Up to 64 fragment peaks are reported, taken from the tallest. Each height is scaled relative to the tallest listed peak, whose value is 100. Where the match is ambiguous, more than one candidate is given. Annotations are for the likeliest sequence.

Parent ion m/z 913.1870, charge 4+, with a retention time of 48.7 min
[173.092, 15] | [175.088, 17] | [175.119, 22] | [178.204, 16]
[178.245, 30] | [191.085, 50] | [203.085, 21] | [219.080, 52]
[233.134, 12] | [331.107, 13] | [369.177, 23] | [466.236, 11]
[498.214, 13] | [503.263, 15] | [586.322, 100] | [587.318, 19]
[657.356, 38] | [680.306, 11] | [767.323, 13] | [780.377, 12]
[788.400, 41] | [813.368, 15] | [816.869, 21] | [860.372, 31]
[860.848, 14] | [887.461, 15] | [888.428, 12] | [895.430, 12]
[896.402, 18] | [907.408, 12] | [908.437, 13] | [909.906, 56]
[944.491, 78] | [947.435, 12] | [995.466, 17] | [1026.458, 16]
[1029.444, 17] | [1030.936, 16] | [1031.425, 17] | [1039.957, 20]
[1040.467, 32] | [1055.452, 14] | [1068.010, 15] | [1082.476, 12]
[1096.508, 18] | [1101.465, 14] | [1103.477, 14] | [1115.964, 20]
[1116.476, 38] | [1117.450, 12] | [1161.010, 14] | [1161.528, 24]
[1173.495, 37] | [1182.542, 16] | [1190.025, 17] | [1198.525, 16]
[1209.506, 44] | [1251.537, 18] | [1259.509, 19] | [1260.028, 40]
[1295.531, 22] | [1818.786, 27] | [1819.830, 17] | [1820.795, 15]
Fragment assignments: 586.322: y6, 657.356: y7 +A, 788.400: y8 +M, 887.461: y9 +V, 944.491: y10 +G, 1182.542: b11, 860.372: b16(2+), 1818.786: b17 +V, 909.906: b17(2+), 1039.957: b19(2+) +PY, 1096.508: b20(2+) +L, 1161.010: b21(2+) +E, 1030.936: b19-18(2+), 1031.425: b19-17(2+), 369.177: internal PGVD, 1040.467: b19(2+) 13C
Assignment: DAPGETMHIVMNHDGNVPYLEGQSIGVMAPGVDAK
Confidence: 90%
Formula: C156H245N43O52S3; Calculated mass: 3648.7011 Da; Error: +4.9 ppm; Intensity explained: 37%; Bond coverage: 11 of 34; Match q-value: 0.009; Protein: Uncharacterized protein (I4F81_010213, A0ACC3CD10); Residues whose order the peaks leave open: D1-M11, N12-N16, P18-Y19, G22-I25, P30-K35

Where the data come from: Derived from Pyropia haitanensis. The sample: material: thalli; treatment: desiccation to 5% relative water content. The digesting enzyme was trypsin. MS2 spectra: HCD, acquired on Orbitrap Fusion Lumos.